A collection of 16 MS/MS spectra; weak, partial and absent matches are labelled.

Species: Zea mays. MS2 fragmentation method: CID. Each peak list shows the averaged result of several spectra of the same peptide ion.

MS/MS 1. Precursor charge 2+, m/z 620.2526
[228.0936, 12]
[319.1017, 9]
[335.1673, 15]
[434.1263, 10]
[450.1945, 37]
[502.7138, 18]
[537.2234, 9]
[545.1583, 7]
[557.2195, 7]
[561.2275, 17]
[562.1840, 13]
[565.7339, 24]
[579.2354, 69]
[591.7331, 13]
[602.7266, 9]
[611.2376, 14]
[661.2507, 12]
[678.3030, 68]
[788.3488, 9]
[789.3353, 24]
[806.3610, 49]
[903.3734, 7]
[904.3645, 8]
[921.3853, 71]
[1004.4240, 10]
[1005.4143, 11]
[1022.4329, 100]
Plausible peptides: {"GC[+57.0215]TDQVEN[+0.9840]GMK": "almost certain"}
Modified residues: carbamidomethylation on C2 and deamidation on N8
Molecular formula: C47H78N14O21S2
Calculated monoisotopic mass: 1238.4907 Da
Order not fixed by the main ion series: G9-K11
Peak labels:
* 319.1017 = b3
* 335.1673 = y3
* 434.1263 = b4
* 450.1945 = y4
* 502.7138 = y9-H2O^2
* 545.1583 = b5-NH3
* 561.2275 = y5-H2O
* 562.1840 = b5
* 579.2354 = y5
* 591.7331 = y10^2
* 611.2376 = p-H2O^2
* 661.2507 = b6
* 678.3030 = y6
* 788.3488 = y7-H2O
* 789.3353 = y7-NH3
* 806.3610 = y7
* 903.3734 = y8-H2O
* 904.3645 = y8-NH3
* 921.3853 = y8
* 1004.4240 = y9-H2O
* 1005.4143 = y9-H2O M+1
* 1022.4329 = y9

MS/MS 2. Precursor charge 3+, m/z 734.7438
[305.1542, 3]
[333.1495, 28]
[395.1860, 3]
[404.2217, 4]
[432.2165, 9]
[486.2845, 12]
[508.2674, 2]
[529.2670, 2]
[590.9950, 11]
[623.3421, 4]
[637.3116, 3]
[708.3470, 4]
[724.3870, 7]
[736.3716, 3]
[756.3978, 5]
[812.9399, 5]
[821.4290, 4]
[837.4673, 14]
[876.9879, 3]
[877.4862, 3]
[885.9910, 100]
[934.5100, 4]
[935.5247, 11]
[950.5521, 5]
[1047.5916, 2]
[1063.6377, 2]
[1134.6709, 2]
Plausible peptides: {"GFQVPPAELEALLITHPEIK": "almost certain"}
Modified residues: none
Molecular formula: C103H164N24O29
Calculated monoisotopic mass: 2201.2096 Da
Order not fixed by the main ion series: G1-Q3, P6-E10, P17-K20
Peak labels:
* 305.1542 = a3
* 333.1495 = b3
* 395.1860 = internal PPAE
* 404.2217 = a4
* 432.2165 = b4
* 486.2845 = y4
* 508.2674 = internal PPAEL
* 529.2670 = b5
* 623.3421 = y5
* 637.3116 = internal PPAELE
* 724.3870 = y6
* 837.4673 = y7
* 876.9879 = y16-H2O^2
* 877.4862 = y16-NH3^2
* 885.9910 = y16^2
* 935.5247 = y17^2
* 950.5521 = y8
* 1063.6377 = y9
* 1134.6709 = y10

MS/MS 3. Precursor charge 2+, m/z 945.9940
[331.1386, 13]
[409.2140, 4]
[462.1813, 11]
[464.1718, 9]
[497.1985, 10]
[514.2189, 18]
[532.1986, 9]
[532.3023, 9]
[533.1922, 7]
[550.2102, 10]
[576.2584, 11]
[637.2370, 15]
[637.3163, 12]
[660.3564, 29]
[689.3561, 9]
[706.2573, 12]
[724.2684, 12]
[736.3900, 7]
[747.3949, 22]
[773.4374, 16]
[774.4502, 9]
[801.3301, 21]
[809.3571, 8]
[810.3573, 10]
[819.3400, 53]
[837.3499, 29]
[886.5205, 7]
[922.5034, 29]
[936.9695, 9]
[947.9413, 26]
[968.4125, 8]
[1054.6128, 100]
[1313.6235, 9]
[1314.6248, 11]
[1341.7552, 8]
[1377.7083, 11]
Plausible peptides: {"GEESFSSIPALIGAGQVTK": "highly likely"}
Modified residues: none
Molecular formula: C83H135N21O29
Calculated monoisotopic mass: 1889.9735 Da
Order not fixed by the main ion series: G1-F5, P9-A10, G13-A14, G15-K19
Peak labels:
* 532.1986 = b5-H2O
* 532.3023 = y5
* 550.2102 = b5
* 637.2370 = b6
* 660.3564 = y7
* 706.2573 = b7-H2O
* 724.2684 = b7
* 773.4374 = y8
* 774.4502 = y8 M+1
* 809.3571 = a8
* 819.3400 = b8-H2O
* 837.3499 = b8
* 886.5205 = y9
* 936.9695 = p-H2O^2
* 1054.6128 = y11
* 1341.7552 = y14

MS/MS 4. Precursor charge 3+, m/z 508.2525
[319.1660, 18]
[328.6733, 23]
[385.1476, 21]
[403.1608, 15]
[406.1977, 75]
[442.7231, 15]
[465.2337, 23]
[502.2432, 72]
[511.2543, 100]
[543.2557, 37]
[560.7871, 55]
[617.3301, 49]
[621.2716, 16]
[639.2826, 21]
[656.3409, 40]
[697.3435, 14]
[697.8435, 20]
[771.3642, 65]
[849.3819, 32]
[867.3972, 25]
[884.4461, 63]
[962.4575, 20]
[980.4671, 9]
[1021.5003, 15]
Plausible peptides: {"EC[+57.0215]LVHLDLHSGSR": "almost certain"}
Modified residues: carbamidomethylation on C2
Molecular formula: C63H103N21O21S
Calculated monoisotopic mass: 1521.7358 Da
Order not fixed by the main ion series: G11-R13
Peak labels:
* 319.1660 = y3
* 328.6733 = y6^2
* 385.1476 = b3-H2O
* 403.1608 = b3
* 406.1977 = y4
* 442.7231 = y8^2
* 465.2337 = y12^3
* 511.2543 = y9^2
* 543.2557 = y5
* 560.7871 = y10^2
* 617.3301 = y11^2
* 621.2716 = b5-H2O
* 639.2826 = b5
* 656.3409 = y6
* 697.3435 = y12^2
* 697.8435 = y12^2 M+1
* 771.3642 = y7
* 849.3819 = b7-H2O
* 867.3972 = b7
* 884.4461 = y8
* 962.4575 = b8-H2O
* 980.4671 = b8
* 1021.5003 = y9

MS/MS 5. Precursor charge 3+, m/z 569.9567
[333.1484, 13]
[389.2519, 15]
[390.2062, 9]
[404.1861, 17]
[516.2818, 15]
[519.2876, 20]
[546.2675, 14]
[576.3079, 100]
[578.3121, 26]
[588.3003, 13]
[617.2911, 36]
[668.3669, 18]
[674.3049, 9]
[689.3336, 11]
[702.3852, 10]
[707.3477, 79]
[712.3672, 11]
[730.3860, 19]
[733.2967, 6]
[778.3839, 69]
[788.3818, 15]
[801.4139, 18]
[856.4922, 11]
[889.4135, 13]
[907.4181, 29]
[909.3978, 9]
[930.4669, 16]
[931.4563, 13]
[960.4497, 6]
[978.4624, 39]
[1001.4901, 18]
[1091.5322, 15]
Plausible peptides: {"GGVGFQAIAEAMGMAAVK": "highly likely"}
Modified residues: none
Molecular formula: C74H122N20O22S2
Calculated monoisotopic mass: 1706.8484 Da
Order not fixed by the main ion series: G1-A7, M14-K18
Peak labels:
* 333.1484 = internal GFQ
* 404.1861 = internal GFQA
* 519.2876 = y5
* 576.3079 = y6
* 617.2911 = b7
* 702.3852 = a8
* 707.3477 = y7
* 712.3672 = b8-H2O
* 730.3860 = b8
* 778.3839 = y8
* 801.4139 = b9
* 889.4135 = y9-H2O
* 907.4181 = y9
* 930.4669 = b10
* 931.4563 = b10 M+1
* 960.4497 = y10-H2O
* 978.4624 = y10
* 1001.4901 = b11
* 1091.5322 = y11

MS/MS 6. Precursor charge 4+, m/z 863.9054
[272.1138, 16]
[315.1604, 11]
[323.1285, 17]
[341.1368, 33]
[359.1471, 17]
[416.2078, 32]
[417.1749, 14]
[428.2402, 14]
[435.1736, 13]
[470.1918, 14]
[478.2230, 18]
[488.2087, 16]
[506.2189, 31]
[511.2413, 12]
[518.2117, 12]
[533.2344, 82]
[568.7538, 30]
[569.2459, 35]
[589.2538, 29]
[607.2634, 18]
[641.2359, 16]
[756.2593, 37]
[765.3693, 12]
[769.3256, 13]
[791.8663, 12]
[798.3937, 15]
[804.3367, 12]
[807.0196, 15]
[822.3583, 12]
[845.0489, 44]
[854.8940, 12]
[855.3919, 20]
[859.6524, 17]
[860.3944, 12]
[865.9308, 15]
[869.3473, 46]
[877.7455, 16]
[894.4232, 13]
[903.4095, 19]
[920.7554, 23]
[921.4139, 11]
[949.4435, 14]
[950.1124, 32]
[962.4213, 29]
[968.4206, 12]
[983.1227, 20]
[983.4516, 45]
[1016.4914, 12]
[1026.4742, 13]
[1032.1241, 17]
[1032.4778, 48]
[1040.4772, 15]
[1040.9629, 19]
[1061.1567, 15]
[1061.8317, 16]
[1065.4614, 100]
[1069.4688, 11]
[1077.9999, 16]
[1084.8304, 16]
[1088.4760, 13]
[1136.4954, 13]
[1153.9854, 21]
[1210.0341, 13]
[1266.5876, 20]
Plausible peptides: {"EAASFTSQVIIMNHPGQIGN[+0.9840]GYAPVLDC[+57.0215]HTSH": "highly likely", "EAASFTSQVIIMNHPGQ[+0.9840]IGNGYAPVLDC[+57.0215]HTSH": "less likely"}
Same sequence; the site is what is uncertain.
Modified residues: deamidation on N20 and carbamidomethylation on C28
Molecular formula: C149H226N42O49S2
Calculated monoisotopic mass: 3451.5925 Da
Order not fixed by the main ion series: E1-A2, S7-Q8, M12-H14, P15-Y22, C28-H32
Peak labels (first sequence):
* 272.1138 = b3
* 315.1604 = internal SQV
* 341.1368 = b4-H2O
* 359.1471 = b4
* 416.2078 = internal TSQV
* 428.2402 = internal SQVI
* 435.1736 = y7^2
* 478.2230 = a5
* 488.2087 = b5-H2O
* 506.2189 = b5
* 533.2344 = y9^2
* 568.7538 = y10^2
* 569.2459 = y10^2 M+1
* 589.2538 = b6-H2O
* 607.2634 = b6
* 641.2359 = y5
* 756.2593 = y6
* 765.3693 = b14^2
* 769.3256 = y21^3
* 804.3367 = b8-H2O
* 807.0196 = y22^3
* 822.3583 = b8
* 859.6524 = p-NH3^4
* 869.3473 = y7
* 877.7455 = y24^3
* 903.4095 = b9-H2O
* 921.4139 = b9
* 949.4435 = y26^3
* 962.4213 = y18^2
* 968.4206 = y8
* 983.1227 = y27^3
* 983.4516 = y27^3 M+1
* 1016.4914 = b10-H2O
* 1032.1241 = y28^3
* 1040.4772 = b20-NH3^2
* 1040.9629 = b20-NH3^2 M+1
* 1061.1567 = y29^3
* 1065.4614 = y9
* 1084.8304 = y30^3
* 1136.4954 = y10
* 1210.0341 = y22^2
* 1266.5876 = y23^2

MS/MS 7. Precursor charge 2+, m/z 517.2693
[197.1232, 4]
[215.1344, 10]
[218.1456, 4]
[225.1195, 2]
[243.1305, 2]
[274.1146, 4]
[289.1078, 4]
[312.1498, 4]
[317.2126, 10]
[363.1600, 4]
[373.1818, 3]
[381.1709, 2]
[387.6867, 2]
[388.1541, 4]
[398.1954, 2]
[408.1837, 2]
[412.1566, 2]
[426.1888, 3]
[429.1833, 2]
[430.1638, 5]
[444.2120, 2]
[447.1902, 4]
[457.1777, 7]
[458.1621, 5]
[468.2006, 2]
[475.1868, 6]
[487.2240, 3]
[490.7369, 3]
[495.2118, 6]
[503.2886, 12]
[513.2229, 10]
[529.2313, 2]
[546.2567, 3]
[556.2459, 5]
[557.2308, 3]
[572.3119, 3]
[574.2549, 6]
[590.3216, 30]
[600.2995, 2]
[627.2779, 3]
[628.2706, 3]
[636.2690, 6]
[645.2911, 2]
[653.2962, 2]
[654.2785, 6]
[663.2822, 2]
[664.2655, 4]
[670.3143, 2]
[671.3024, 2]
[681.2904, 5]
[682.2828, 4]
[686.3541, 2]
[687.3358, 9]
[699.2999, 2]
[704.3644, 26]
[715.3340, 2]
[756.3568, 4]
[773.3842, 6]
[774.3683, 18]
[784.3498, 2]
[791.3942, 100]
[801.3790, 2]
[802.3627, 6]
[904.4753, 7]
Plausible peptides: {"ELSNSWVAK": "almost certain"}
Modified residues: none
Molecular formula: C46H72N12O15
Calculated monoisotopic mass: 1032.5240 Da
Order not fixed by the main ion series: A8-K9
Peak labels:
* 215.1344 = a2
* 218.1456 = y2
* 225.1195 = b2-H2O
* 243.1305 = b2
* 274.1146 = internal SW
* 289.1078 = internal SNS
* 312.1498 = b3-H2O
* 317.2126 = y3
* 373.1818 = internal SWV
* 387.6867 = y7-NH3^2
* 388.1541 = internal NSW
* 426.1888 = b4-H2O
* 444.2120 = internal SWVA
* 475.1868 = internal SNSW
* 487.2240 = internal NSWV
* 503.2886 = y4
* 513.2229 = b5-H2O
* 572.3119 = y5-H2O
* 590.3216 = y5
* 686.3541 = y6-H2O
* 687.3358 = y6-NH3
* 699.2999 = b6-H2O
* 704.3644 = y6
* 773.3842 = y7-H2O
* 774.3683 = y7-NH3
* 791.3942 = y7
* 904.4753 = y8

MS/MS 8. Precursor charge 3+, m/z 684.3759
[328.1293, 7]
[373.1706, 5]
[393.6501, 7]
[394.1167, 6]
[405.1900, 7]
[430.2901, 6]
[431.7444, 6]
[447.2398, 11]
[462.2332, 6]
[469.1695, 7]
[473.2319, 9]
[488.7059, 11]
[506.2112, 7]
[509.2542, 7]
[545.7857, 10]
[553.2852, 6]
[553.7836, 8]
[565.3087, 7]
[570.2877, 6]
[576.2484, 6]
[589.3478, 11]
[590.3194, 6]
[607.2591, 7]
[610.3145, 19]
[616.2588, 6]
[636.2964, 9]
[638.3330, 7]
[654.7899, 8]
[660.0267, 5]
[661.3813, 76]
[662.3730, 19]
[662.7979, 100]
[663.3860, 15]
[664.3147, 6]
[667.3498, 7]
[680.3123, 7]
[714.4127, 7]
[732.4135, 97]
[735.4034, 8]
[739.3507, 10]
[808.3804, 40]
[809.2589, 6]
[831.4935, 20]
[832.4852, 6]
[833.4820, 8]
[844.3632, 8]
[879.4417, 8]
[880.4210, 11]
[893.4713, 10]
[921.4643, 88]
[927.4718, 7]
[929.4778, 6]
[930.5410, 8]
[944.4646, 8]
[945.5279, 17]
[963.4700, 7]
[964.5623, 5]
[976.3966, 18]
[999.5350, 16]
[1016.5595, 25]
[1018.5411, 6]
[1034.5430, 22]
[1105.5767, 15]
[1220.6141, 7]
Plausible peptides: {"GAVLSHENLIAN[+0.9840]VAGSSLGIK": "highly likely"}
Modified residues: deamidation on N12
Molecular formula: C89H151N25O30
Calculated monoisotopic mass: 2050.1059 Da
Order not fixed by the main ion series: G1-H6, E7-N8, G15-S17, L18-K21
Peak labels:
* 430.2901 = y4
* 509.2542 = b10-NH3^2
* 553.2852 = b11^2
* 553.7836 = b11^2 M+1
* 565.3087 = b6
* 661.3813 = y7
* 714.4127 = y8-H2O
* 732.4135 = y8
* 735.4034 = y15-NH3^2
* 808.3804 = b8
* 831.4935 = y9
* 832.4852 = y9 M+1
* 893.4713 = a9
* 921.4643 = b9
* 929.4778 = y10-NH3
* 944.4646 = b20-NH3^2
* 999.5350 = y11-H2O
* 1016.5595 = b10-H2O
* 1034.5430 = b10
* 1105.5767 = b11
* 1220.6141 = b12

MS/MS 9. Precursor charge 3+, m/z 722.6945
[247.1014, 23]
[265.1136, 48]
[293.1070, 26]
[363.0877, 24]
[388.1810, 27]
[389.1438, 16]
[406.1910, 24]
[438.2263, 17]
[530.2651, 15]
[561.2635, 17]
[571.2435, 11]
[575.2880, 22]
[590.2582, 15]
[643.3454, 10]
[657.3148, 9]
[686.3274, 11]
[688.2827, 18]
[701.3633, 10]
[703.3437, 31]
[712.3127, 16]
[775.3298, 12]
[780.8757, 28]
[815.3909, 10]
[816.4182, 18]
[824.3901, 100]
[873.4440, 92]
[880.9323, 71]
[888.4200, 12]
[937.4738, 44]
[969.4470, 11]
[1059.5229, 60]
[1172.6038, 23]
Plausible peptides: {"EYLLSC[+57.0215]DLLWGLQHYQK": "almost certain"}
Modified residues: carbamidomethylation on C6
Molecular formula: C100H148N24O28S
Calculated monoisotopic mass: 2165.0616 Da
Order not fixed by the main ion series: E1-Y2, C6-D7, Y15-K17
Peak labels:
* 265.1136 = a2
* 293.1070 = b2
* 363.0877 = internal SC[+57.0215]D
* 388.1810 = b3-H2O
* 389.1438 = internal C[+57.0215]DL
* 406.1910 = b3
* 438.2263 = y3
* 530.2651 = y8^2
* 575.2880 = y4
* 643.3454 = y10^2
* 703.3437 = y5
* 780.8757 = y12^2
* 815.3909 = y13-H2O^2
* 816.4182 = y6
* 824.3901 = y13^2
* 873.4440 = y7
* 880.9323 = y14^2
* 937.4738 = y15^2
* 1059.5229 = y8
* 1172.6038 = y9

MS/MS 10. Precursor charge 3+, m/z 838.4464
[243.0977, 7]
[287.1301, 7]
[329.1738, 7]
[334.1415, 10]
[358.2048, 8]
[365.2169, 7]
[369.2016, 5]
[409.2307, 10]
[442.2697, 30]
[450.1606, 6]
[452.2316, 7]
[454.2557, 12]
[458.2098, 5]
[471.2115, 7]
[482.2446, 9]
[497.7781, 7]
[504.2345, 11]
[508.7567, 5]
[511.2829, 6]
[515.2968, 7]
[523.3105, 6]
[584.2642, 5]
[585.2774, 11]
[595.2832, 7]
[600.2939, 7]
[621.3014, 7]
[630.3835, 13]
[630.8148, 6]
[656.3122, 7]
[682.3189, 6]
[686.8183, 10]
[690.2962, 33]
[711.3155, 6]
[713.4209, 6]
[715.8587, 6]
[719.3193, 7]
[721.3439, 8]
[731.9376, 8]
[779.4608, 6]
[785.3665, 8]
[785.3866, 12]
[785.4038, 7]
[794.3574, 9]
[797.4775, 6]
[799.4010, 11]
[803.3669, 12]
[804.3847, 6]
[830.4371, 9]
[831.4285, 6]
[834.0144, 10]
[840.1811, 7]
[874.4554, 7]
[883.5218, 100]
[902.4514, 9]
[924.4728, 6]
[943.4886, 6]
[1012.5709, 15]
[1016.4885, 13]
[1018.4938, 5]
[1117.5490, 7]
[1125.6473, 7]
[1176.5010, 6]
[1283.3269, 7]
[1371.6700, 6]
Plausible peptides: {"FADADGILVNTAAELEPGVLSAIAR": "highly likely"}
Modified residues: none
Molecular formula: C111H181N29O37
Calculated monoisotopic mass: 2512.3173 Da
Order not fixed by the main ion series: F1-D3, A4-I7, A12-E14, P17-G18, L20-R25
Peak labels:
* 287.1301 = internal NTA
* 334.1415 = b3
* 365.2169 = y7^2
* 442.2697 = y9^2
* 454.2557 = internal PGVLS
* 497.7781 = y10-H2O^2
* 630.3835 = y6
* 690.2962 = b7
* 785.3866 = b8-H2O
* 803.3669 = b8
* 874.4554 = a9
* 883.5218 = y9
* 902.4514 = b9
* 1012.5709 = y10
* 1016.4885 = b10
* 1117.5490 = b11
* 1125.6473 = y11
* 1371.6700 = b14-NH3

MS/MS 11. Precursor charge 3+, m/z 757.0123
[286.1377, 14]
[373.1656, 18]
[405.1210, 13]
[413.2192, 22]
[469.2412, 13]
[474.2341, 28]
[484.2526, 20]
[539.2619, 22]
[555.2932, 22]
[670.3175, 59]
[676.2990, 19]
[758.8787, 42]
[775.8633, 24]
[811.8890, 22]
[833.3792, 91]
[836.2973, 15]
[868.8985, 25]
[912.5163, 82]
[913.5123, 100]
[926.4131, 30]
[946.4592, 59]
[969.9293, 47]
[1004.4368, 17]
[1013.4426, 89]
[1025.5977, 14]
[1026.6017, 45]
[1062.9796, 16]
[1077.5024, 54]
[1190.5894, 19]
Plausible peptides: {"GSVSSDDASC[+57.0215]LLMLYDAAHTR": "almost certain"}
Modified residues: carbamidomethylation on C10
Molecular formula: C93H149N27O35S2
Calculated monoisotopic mass: 2268.0151 Da
Order not fixed by the main ion series: G1-S2, D7-A8, S9-L11, H19-R21
Peak labels:
* 405.1210 = internal SSDD
* 413.2192 = y3
* 474.2341 = internal SC[+57.0215]LL
* 484.2526 = y4
* 539.2619 = y9^2
* 555.2932 = y5
* 670.3175 = y6
* 775.8633 = y13^2
* 833.3792 = y7
* 868.8985 = y15^2
* 926.4131 = y16^2
* 946.4592 = y8
* 969.9293 = y17^2
* 1004.4368 = y18-H2O^2
* 1013.4426 = y18^2
* 1062.9796 = y19^2
* 1077.5024 = y9
* 1190.5894 = y10

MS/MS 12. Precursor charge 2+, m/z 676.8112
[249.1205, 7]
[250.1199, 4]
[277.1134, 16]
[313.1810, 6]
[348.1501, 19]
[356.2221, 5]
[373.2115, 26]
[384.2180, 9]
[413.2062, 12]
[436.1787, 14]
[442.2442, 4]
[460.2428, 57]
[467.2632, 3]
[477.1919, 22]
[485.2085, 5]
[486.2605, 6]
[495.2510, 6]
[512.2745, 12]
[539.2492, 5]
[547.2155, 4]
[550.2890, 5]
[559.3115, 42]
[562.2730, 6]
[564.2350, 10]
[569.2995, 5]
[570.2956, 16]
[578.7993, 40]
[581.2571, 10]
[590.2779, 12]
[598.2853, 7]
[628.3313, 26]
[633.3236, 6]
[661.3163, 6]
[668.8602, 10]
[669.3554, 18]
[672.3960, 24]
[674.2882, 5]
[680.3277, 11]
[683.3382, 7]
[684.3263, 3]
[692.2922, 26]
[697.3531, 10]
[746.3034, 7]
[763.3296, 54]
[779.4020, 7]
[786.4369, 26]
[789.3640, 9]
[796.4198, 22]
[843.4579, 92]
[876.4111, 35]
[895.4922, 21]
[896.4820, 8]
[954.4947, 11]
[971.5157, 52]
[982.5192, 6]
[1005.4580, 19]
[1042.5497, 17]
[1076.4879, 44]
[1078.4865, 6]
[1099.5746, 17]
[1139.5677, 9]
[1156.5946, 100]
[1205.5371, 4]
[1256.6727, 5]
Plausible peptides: {"FEAELAQQC[+57.0215]EK": "almost certain"}
Modified residues: carbamidomethylation on C9
Molecular formula: C57H89N15O21S
Calculated monoisotopic mass: 1351.6078 Da
Order not fixed by the main ion series: C9-K11
Peak labels:
* 249.1205 = a2
* 277.1134 = b2
* 313.1810 = internal LAQ
* 348.1501 = b3
* 436.1787 = y3
* 477.1919 = b4
* 547.2155 = y4-NH3
* 562.2730 = a5
* 564.2350 = y4
* 590.2779 = b5
* 633.3236 = a6
* 661.3163 = b6
* 674.2882 = y5-H2O
* 692.2922 = y5
* 746.3034 = y6-NH3
* 763.3296 = y6
* 789.3640 = b7
* 876.4111 = y7
* 1005.4580 = y8
* 1076.4879 = y9
* 1205.5371 = y10

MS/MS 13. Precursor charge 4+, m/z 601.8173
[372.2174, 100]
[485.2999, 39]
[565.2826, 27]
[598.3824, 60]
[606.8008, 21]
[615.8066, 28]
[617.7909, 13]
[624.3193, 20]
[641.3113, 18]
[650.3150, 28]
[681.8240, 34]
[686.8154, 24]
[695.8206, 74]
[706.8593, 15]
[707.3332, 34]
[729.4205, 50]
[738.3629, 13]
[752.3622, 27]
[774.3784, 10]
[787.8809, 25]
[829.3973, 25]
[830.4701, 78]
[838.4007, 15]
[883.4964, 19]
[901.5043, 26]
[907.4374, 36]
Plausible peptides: {"GAGAVIHSHGIETC[+57.0215]IATMLIPGAK": "highly likely"}
Modified residues: carbamidomethylation on C14
Molecular formula: C104H174N30O31S2
Calculated monoisotopic mass: 2403.2403 Da
Order not fixed by the main ion series: G1-E12, P21-K24
Peak labels:
* 372.2174 = y4
* 485.2999 = y5
* 565.2826 = b12^2
* 598.3824 = y6
* 606.8008 = b13-H2O^2
* 615.8066 = b13^2
* 686.8154 = b14-H2O^2
* 695.8206 = b14^2
* 729.4205 = y7
* 752.3622 = b15^2
* 787.8809 = b16^2
* 829.3973 = b17-H2O^2
* 830.4701 = y8
* 838.4007 = b17^2
* 883.4964 = y9-H2O
* 901.5043 = y9

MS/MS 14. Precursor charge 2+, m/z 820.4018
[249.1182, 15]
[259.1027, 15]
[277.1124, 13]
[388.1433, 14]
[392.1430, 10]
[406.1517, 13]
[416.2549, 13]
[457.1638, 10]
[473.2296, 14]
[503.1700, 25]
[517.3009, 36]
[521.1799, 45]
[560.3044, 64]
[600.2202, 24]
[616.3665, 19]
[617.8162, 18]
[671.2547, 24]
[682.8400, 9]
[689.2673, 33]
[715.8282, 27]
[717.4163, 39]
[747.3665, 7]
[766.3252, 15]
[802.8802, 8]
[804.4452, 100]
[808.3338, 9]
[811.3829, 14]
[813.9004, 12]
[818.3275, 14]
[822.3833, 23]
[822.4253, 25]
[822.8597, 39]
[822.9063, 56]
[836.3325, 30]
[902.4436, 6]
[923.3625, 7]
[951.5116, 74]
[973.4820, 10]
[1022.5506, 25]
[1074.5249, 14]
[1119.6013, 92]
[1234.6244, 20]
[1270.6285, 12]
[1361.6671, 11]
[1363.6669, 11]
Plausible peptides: {"EFEDPAFSTVTIQR": "almost certain"}
Modified residues: none
Molecular formula: C73H110N18O25
Calculated monoisotopic mass: 1638.7890 Da
Order not fixed by the main ion series: E1-F2, I12-R14
Peak labels:
* 249.1182 = a2
* 259.1027 = b2-H2O
* 277.1124 = b2
* 388.1433 = b3-H2O
* 392.1430 = internal FED
* 406.1517 = b3
* 416.2549 = y3
* 503.1700 = b4-H2O
* 517.3009 = y4
* 521.1799 = b4
* 560.3044 = y10^2
* 600.2202 = b5-H2O
* 616.3665 = y5
* 617.8162 = y11^2
* 671.2547 = b6-H2O
* 689.2673 = b6
* 717.4163 = y6
* 804.4452 = y7
* 808.3338 = a7
* 811.3829 = p-H2O^2
* 818.3275 = b7-H2O
* 836.3325 = b7
* 923.3625 = b8
* 951.5116 = y8
* 1022.5506 = y9
* 1119.6013 = y10
* 1234.6244 = y11
* 1363.6669 = y12

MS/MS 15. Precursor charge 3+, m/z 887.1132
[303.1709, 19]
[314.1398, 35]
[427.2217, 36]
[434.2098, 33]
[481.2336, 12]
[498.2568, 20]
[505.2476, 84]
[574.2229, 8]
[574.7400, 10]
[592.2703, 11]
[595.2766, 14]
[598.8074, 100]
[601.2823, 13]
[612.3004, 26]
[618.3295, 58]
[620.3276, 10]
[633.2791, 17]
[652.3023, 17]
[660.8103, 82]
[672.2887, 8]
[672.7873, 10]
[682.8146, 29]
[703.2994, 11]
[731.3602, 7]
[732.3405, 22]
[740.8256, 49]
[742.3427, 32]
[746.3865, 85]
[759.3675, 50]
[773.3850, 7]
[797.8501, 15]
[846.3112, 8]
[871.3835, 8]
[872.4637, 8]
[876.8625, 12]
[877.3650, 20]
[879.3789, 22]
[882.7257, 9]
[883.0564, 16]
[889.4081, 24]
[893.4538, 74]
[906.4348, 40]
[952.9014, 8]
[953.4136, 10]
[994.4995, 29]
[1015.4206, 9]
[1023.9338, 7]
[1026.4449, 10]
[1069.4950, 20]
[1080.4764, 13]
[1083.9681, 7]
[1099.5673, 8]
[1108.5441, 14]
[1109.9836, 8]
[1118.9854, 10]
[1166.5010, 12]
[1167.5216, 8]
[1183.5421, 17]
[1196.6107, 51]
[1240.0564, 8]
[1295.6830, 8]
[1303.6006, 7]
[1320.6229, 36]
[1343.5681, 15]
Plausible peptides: {"EEWFSDTVTAVVVPPNIDSAEVVR": "about even"}
Peak labels:
* 574.2229 = b4-H2O
* 598.8074 = y11^2
* 1099.5673 = y10
* 1166.5010 = b10
* 1167.5216 = b10 M+1
* 1196.6107 = y11
* 1295.6830 = y12

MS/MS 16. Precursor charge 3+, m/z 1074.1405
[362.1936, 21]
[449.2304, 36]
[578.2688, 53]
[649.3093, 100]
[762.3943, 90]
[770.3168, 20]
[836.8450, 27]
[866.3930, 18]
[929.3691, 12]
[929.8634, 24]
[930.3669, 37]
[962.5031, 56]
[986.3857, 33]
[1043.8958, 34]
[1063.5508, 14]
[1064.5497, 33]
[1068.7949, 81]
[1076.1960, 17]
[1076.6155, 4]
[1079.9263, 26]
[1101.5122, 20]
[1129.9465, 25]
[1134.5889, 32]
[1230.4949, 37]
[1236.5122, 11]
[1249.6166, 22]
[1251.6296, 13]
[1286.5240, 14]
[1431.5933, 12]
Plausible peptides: {"GHSIQEVDMDTEDVDDANDATSIIAESSQK": "highly likely"}
Modified residues: none
Molecular formula: C129H206N36O58S
Calculated monoisotopic mass: 3219.3997 Da
Order not fixed by the main ion series: G1-D8, M9-A17, S22-I23, S28-K30
Peak labels:
* 362.1936 = y3
* 449.2304 = y4
* 578.2688 = y5
* 649.3093 = y6
* 762.3943 = y7
* 770.3168 = b14-NH3^2
* 866.3930 = b8
* 929.3691 = b17^2
* 929.8634 = b17^2 M+1
* 930.3669 = b17^2 M+2
* 962.5031 = y9
* 986.3857 = b18^2
* 1043.8958 = b19^2
* 1063.5508 = y10
* 1129.9465 = b21^2
* 1134.5889 = y11
* 1249.6166 = y12
* 1286.5240 = b24^2